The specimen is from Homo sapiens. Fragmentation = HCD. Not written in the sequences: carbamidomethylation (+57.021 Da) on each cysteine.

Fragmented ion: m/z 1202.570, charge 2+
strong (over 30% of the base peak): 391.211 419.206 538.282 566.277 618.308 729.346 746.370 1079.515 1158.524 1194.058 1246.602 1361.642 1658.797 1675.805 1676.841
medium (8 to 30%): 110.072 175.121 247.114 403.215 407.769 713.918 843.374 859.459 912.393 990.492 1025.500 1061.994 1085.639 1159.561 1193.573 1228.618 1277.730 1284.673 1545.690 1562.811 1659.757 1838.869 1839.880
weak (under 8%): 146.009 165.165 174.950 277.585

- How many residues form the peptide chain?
  20 residues in total.

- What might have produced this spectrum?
  - (-17.03)-QVAHFYNSIDQQMIQSQRPM (prob. 0.99)

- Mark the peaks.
  247.114 y2, 403.215 y3, 618.308 y5, 746.370 y6, 859.459 y7, 990.492 y8, 1246.602 y10, 1361.642 y11, 1675.805 y14, 1838.869 y15, 1061.994 y17++, 419.206 b4, 566.277 b5, 729.346 b6, 843.374 b7, 1158.524 b10, 1545.690 b13, 1658.797 b14, 1079.515 b18++, 1228.618 y10-H2O, 912.393 b8-H2O, 1025.500 b9-H2O, 391.211 a4, 538.282 a5, 1193.573 prec-H2O++, 1194.058 prec-NH3++, 110.072 imm(H), 1839.880 y15 isotope

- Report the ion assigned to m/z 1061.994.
  m/z 1061.994 is due to y17++, that is, the last 17 residues (HFYNSIDQQMIQSQRPM), charge 2+.

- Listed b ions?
  b4, b5, b6, b7, b10, b13, b14 and b18.